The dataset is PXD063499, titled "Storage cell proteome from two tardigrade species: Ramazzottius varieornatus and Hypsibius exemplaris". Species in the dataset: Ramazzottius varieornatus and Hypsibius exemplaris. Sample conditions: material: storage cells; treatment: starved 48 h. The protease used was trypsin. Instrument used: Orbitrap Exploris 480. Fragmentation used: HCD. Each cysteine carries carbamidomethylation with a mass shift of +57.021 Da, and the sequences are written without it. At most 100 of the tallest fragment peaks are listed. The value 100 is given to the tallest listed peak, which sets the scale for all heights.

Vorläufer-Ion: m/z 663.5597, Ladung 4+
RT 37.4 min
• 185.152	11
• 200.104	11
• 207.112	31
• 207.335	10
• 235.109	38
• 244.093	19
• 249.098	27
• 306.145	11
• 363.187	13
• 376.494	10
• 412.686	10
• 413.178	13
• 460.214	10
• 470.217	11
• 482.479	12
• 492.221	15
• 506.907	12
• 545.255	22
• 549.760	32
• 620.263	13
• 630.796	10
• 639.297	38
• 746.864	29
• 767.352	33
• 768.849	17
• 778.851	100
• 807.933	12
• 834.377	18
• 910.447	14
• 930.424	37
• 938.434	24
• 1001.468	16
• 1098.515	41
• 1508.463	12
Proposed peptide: QHTSHGHGLPKDEEPAYQFESEK, probability 90%
Bond coverage: 7 of 22
Source protein: Uncharacterized protein (RvY_16112, A0A1D1VYP7)
Observed mass: 2650.210 Da
Residues whose order the peaks leave open: Q1-E14, S21-K23
Explained peaks: 1098.515 y9 | 639.297 y5 | 235.109 int(AY) | 930.424 y7 | 767.352 y6 | 549.760 y9^2 | 207.112 int(AY-CO) | 249.098 b2-NH3 | 938.434 b9-NH3 | 768.849 b14-NH3^2 | 1001.468 y8 | 492.221 y4 | 363.187 y3 | 413.178 b8-NH3^2 | 412.686 b8-H2O^2